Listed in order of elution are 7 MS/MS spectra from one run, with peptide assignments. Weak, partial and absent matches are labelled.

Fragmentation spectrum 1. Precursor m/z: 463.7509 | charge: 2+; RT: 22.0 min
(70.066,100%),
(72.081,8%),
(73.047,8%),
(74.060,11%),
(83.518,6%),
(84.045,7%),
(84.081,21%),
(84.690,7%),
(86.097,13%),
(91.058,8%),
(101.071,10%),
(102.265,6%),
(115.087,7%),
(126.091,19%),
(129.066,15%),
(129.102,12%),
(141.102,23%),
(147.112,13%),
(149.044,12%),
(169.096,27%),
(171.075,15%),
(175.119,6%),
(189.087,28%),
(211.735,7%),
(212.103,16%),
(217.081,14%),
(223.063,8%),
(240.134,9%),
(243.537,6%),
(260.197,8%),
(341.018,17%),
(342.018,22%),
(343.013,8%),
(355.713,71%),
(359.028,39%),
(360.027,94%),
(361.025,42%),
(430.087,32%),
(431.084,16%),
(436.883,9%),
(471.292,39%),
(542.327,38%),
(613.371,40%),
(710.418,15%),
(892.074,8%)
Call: TDPAAPNLK
Match confidence: confident
PTMs: none; Formula: C40H67N11O14; Species: Homo sapiens
Interpreted peaks: y_1 at 147.11, y_2 at 260.20, y_4 at 471.29, y_5 at 542.33, y_6 at 613.37, y_7 at 710.42, y_7²⁺ at 355.71, b_2 at 217.08, y_1-H2O at 129.10, a_1 at 74.06, a_2 at 189.09, int(PA-CO) at 141.10, int(PA) at 169.10, int(PN) at 212.10, int(PAA) at 240.13, P immonium at 70.07, K-NH3 immonium at 84.08, L/I immonium at 86.10

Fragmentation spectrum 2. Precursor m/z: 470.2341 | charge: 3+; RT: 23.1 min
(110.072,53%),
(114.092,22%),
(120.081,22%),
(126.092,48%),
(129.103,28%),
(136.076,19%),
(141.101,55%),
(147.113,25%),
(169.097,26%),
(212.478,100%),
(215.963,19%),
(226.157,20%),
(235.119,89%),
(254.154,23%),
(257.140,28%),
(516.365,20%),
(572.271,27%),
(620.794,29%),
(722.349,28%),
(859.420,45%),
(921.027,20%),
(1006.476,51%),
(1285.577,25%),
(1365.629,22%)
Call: APPHFHFGQTNR
Match confidence: fairly confident
PTMs: none; Formula: C64H89N21O16; Species: Homo sapiens
Interpreted peaks: y_6 at 722.35, y_7 at 859.42, y_8 at 1006.48, y_9²⁺ at 572.27, y_10²⁺ at 620.79, b_2 at 169.10, a_2 at 141.10, H immonium at 110.07, F immonium at 120.08

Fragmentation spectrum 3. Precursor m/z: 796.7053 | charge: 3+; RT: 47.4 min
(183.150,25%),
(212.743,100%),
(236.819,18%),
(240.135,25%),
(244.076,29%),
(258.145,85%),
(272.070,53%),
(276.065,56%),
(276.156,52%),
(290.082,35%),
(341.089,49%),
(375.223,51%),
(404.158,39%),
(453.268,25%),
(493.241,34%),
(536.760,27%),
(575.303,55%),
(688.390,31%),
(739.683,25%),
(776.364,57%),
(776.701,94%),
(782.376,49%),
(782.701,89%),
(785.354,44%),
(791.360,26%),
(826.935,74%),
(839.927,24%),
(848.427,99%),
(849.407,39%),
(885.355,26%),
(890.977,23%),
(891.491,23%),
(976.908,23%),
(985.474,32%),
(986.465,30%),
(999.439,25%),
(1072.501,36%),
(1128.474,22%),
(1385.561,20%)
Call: EC[+57.0215]C[+57.0215]DKPLLEK[+42.0106]SHC[+57.0215]IAEVEK with an M+1 precursor
Match confidence: tentative
Also possible: EC[+57.0215]C[+57.0215]DK[+42.0106]PLLEKSHC[+57.0215]IAEVEK with an M+1 precursor (tentative)
Same sequence; the site is what is uncertain.
Species: Bos taurus
Interpreted peaks, taking the likeliest candidate: y_2 at 276.16, y_3 at 375.22, y_5 at 575.30, y_6 at 688.39, y_7 at 848.43, y_8 at 985.47, y_8²⁺ at 493.24, y_9 at 1072.50, y_9²⁺ at 536.76, b_2 at 290.08, y_2-H2O at 258.15, b_2-H2O at 272.07, b_7-H2O at 885.36, b_8-NH3 at 999.44, b_9-NH3 at 1128.47, int(C[+57.0215]DK) at 404.16, int(PLLE) at 453.27

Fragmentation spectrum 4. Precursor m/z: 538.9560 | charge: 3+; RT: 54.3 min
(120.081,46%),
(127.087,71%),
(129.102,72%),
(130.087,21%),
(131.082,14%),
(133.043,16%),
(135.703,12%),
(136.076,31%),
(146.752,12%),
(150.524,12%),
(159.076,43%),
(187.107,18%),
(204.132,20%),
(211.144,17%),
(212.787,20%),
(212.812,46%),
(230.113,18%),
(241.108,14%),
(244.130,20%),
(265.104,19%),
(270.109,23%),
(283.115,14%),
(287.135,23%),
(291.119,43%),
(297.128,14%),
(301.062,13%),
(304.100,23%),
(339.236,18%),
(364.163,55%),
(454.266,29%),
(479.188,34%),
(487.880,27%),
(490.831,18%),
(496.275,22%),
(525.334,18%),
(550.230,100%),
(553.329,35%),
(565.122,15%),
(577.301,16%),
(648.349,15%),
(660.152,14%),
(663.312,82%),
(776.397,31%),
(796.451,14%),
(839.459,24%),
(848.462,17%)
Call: DKPLK[+42.0106]DVIIADC[+57.0215]GK with an M+1 precursor
Match confidence: fairly confident
PTMs: acetylation on K5 and carbamidomethylation on C12; Formula: C70H120N18O23S; Species: Homo sapiens
Interpreted peaks: y_2 at 204.13, y_3 at 364.16, y_4 at 479.19, y_5 at 550.23, y_6 at 663.31, y_7 at 776.40, b_2 at 244.13, b_4 at 454.27, y_1-H2O at 129.10, y_1-NH3 at 130.09, y_2-NH3 at 187.11, int(PLK[+42.0106]D) at 496.28, C(cam) immonium at 133.04

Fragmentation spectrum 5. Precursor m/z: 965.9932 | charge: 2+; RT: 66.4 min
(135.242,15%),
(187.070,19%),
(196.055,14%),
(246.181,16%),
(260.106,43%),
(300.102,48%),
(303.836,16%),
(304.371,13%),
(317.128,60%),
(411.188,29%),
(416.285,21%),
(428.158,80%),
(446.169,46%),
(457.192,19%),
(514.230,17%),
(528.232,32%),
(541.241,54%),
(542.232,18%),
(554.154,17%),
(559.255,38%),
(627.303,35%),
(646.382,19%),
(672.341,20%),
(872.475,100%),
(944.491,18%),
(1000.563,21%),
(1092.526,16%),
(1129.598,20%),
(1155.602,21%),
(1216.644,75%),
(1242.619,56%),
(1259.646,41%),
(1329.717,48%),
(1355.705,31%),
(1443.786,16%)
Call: EGMQLISEK[+42.0106]PETEAVVK with an M+1 precursor
Match confidence: confident
PTMs: acetylation on K9; Formula: C83H140N20O30S; Species: Homo sapiens
Interpreted peaks: y_2 at 246.18, y_4 at 416.29, y_6 at 646.38, y_8 at 872.48, b_2 at 187.07, b_4 at 446.17, b_5 at 559.26, b_6 at 672.34, b_3-H2O at 300.10, b_4-H2O at 428.16, b_5-H2O at 541.24, b_5-NH3 at 542.23, int(MQ) at 260.11, int(GMQ) at 317.13, int(PETE) at 457.19, int(PETEA) at 528.23

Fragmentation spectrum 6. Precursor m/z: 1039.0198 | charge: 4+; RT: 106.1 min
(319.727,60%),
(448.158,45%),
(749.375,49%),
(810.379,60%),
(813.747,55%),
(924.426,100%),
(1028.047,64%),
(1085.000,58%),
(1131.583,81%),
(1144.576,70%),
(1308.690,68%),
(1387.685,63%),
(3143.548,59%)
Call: AALPSHVVTMLDN[+0.9840]FPTNLHPMSQLSAAVTALNSESNFAR
Match confidence: doubtful
Also possible: AALPSHVVTMLDNFPTN[+0.9840]LHPMSQLSAAVTALNSESNFAR (doubtful)
Same sequence; the site is what is uncertain.
Interpreted peaks, taking the likeliest candidate: y_7 at 810.38, y_8 at 924.43, b_14²⁺ at 749.38, b_21²⁺ at 1144.58, b_26²⁺ at 1387.69

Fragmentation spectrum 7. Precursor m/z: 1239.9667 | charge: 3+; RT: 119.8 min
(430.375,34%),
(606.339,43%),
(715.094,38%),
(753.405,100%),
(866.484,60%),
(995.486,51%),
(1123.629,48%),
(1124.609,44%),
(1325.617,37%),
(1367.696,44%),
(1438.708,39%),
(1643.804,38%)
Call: KPPTFGDASVIALELLNSGYEFDEGSIIFNK[+42.0106]FR with an M+1 precursor
Match confidence: tentative
Interpreted peaks: y_4 at 606.34, y_5 at 753.41, y_6 at 866.48, y_9 at 1123.63, y_11 at 1367.70, y_13 at 1643.80

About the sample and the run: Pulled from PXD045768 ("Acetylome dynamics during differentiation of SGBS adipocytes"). The sample comes from Homo sapiens. The sample: strain: SGBS; material: differentiating adipocytes (cells); treatment: adipogenic differentiation; extract: acetyl-lysine immunoaffinity enriched peptides. Proteolytic enzyme: trypsin. Spectra were acquired on Q Exactive HF.